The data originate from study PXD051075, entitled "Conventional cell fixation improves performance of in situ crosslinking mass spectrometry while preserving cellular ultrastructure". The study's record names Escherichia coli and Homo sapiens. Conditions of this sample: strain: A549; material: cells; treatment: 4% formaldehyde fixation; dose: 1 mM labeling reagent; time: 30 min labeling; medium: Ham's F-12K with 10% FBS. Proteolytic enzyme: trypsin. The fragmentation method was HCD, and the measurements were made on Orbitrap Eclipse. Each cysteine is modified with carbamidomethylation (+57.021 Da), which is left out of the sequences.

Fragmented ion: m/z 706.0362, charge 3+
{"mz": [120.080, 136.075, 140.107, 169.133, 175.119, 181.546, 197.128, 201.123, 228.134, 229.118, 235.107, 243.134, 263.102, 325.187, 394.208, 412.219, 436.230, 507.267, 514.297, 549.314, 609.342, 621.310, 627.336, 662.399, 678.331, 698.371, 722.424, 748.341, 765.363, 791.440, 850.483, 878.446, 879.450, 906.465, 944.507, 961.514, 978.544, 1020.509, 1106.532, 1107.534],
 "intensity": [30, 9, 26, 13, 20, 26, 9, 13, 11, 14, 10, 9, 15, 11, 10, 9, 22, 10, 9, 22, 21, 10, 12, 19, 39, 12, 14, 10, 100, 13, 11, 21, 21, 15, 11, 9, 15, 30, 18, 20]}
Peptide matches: {"VELEAK[Formyl]VDALNDEINFLR": "tentative"}
Observed mass: 2115.087 Da
Identified fragments: 1020.509 [y8], 120.080 [F immonium], 549.314 [y4], 175.119 [y1], 662.399 [y5], 906.465 [y7], 229.118 [b2], 791.440 [y6], 201.123 [a2], 698.371 [b6]